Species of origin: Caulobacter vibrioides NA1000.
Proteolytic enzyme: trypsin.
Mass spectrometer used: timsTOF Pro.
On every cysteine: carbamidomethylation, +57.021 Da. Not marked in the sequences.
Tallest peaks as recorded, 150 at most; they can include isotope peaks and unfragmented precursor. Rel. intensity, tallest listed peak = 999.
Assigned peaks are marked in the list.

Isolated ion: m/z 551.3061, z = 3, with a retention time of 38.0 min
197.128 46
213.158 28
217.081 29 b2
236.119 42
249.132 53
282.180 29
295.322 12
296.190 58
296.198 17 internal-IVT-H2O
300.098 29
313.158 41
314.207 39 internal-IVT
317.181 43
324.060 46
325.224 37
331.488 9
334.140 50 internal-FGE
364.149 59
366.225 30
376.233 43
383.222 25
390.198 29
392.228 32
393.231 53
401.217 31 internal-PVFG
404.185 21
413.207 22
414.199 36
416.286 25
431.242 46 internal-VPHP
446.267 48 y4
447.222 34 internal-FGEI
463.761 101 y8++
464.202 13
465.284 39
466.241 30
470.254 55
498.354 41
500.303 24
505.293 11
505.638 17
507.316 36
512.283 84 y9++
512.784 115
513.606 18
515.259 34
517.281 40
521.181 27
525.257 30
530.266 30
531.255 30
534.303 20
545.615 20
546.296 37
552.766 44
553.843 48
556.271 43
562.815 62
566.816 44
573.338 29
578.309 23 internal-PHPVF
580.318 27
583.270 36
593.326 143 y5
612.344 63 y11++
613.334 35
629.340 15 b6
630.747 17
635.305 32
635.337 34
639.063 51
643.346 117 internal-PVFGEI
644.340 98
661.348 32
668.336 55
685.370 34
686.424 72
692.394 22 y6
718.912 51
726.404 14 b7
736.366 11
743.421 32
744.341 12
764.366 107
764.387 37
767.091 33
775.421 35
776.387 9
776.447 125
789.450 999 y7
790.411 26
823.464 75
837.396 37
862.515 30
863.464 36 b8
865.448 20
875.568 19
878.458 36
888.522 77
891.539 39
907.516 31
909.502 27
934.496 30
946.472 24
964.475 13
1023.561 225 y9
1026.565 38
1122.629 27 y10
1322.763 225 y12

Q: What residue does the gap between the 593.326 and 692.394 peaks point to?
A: Delta = 99.068; match: valine (V) (residue mass 99.068).

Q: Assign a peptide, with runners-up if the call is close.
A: ESIVTVPHPVFGEIK, 99%